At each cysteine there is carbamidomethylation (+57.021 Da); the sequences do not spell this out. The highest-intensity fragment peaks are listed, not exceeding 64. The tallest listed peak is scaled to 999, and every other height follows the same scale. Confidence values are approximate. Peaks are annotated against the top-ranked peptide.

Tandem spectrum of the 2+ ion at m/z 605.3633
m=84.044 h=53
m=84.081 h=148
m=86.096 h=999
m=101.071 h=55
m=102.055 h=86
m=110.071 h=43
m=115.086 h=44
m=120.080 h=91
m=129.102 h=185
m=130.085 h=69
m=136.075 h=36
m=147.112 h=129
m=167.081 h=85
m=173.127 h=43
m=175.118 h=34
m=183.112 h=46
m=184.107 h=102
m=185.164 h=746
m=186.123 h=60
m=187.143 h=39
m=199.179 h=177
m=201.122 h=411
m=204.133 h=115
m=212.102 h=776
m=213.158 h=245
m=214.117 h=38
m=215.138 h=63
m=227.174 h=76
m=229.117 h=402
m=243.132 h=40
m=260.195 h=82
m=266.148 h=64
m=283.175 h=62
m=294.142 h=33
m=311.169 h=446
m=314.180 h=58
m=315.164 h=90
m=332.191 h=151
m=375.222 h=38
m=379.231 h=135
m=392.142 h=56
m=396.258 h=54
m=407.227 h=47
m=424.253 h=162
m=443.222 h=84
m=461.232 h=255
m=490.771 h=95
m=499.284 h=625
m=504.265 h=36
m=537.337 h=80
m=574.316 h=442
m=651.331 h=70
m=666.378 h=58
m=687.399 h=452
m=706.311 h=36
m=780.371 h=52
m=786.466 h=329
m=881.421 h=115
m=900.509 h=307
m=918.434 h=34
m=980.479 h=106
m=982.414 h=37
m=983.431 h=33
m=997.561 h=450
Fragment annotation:
  147.11 y1
  204.13 y2
  332.19 y3
  461.23 y4
  574.32 y5
  687.40 y6
  786.47 y7
  900.51 y8
  997.56 y9
  499.28 y9 2+
  213.16 b2
  424.25 b4
  129.10 y1-H2O
  130.09 y1-NH3
  186.12 y2-H2O
  314.18 y3-H2O
  315.16 y3-NH3
  443.22 y4-H2O
  490.77 y9-NH3 2+
  407.23 b4-NH3
  185.16 a2
  396.26 a4
  184.11 int. PN-CO
  199.18 int. LL-CO
  212.10 int. PN
  214.12 int. NV
  215.14 int. LE-CO
  227.17 int. LL
  243.13 int. LE
  311.17 int. VPN
  537.34 int. PNVLL
  666.38 int. PNVLLE
  84.04 immonium E-H2O
  84.08 immonium K-NH3
  86.10 immonium L/I
  101.07 immonium Q
  102.06 immonium E
Shortlist:
#1 IVPNVLLEQGK, confident, 99%
Mods: none
Formula: C55H96N14O16
Calculated monoisotopic mass: 1208.7129 Da
Matched intensity: 79%
Cleavages seen: 9 of 10
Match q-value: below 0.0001
Protein: Citrate synthase (CS, A0A0B4KJH3)
Location: 386-396
Another precursor seems to contribute: VEVTEFEDIK [z=2] - b2 229.12, y2 260.20, y3 375.22, y4 504.27, y5 651.33, y6 780.37, y7 881.42

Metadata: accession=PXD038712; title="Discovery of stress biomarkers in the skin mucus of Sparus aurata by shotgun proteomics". Sample source (organism): Sparus aurata. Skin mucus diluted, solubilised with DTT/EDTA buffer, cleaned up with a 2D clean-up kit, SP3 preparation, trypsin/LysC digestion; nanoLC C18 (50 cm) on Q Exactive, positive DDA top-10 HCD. Sample details: material: skin mucus; treatment: repeated net-handling. The sample was digested using trypsin. Tandem mass spectra were obtained on Q Exactive.